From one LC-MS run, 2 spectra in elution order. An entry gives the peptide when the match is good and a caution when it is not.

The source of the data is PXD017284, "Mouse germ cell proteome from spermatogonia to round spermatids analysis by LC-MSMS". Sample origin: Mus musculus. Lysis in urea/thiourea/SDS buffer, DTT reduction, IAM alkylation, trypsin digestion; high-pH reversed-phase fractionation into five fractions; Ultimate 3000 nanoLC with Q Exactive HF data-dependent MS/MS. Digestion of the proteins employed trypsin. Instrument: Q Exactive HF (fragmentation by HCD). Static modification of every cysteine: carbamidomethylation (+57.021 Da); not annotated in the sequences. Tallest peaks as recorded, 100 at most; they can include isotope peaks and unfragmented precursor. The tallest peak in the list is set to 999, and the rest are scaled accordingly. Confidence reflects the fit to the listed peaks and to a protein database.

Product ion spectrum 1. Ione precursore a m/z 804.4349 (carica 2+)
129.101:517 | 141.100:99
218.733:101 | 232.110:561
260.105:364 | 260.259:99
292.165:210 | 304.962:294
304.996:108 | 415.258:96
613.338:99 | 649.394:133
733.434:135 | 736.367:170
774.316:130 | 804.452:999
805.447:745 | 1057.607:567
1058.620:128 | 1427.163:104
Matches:
1. CVYKPVQPGPHVVK | 0.60
2. anything else | 0.40
Peak labels:
- 1057.607: y10
- 232.110: a2
- 129.101: y1-H2O
- 260.105: b2
- 292.165: int. YK
- 733.434: y7
- 1058.620: y10 isotope

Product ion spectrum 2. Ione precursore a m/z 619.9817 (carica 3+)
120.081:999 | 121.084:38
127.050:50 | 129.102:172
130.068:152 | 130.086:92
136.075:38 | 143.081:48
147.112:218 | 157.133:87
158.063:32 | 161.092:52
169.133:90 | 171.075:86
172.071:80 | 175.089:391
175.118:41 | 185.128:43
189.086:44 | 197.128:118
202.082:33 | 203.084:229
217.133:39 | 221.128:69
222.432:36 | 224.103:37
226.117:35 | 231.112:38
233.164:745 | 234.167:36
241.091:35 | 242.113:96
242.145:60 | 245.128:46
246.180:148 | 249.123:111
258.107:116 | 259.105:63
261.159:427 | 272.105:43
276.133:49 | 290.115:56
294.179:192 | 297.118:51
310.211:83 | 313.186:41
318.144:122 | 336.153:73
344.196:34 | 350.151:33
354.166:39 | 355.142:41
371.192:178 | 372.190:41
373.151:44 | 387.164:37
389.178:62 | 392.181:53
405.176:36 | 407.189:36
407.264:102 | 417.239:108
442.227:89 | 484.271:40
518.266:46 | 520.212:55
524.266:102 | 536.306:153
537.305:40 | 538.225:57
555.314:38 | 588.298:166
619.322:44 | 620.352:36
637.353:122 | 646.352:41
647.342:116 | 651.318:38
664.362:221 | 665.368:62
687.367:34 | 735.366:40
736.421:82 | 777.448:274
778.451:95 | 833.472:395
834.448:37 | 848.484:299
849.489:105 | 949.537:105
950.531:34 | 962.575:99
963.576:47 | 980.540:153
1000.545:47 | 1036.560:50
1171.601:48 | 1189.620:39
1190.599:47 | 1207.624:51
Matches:
1. MASTFIGNSTAIQELFK | 0.95
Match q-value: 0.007
Peak labels:
- 120.081: imm F
- 175.089: a2
- 848.484: y7
- 777.448: y6
- 203.084: b2
- 664.362: y5
- 147.112: y1
- 294.179: y2
- 371.192: int. IQE
- 129.102: y1-H2O
- 536.306: y4
- 318.144: int. STF-H2O
- 647.342: y5-NH3
- 949.537: y8
- 849.489: y7 isotope
- 407.264: y3
- 778.451: y6 isotope
- 130.086: y1-NH3
- 442.227: int. AIQE
- 336.153: int. STF
- 259.105: int. GNS
- 665.368: y5 isotope
- 538.225: b5
- 290.115: b3
- 1207.624: y11
- 1036.560: y9
- 1190.599: y11-NH3
- 373.151: b4-H2O
- 272.105: b3-H2O
- 313.186: int. AIQ
- 646.352: y5-H2O
- 537.305: y4 isotope
- 484.271: int. IQEL
- 1189.620: y11-H2O
- 121.084: imm F isotope
- 651.318: b6
- 407.189: int. ASTF
- 241.091: int. GNS-H2O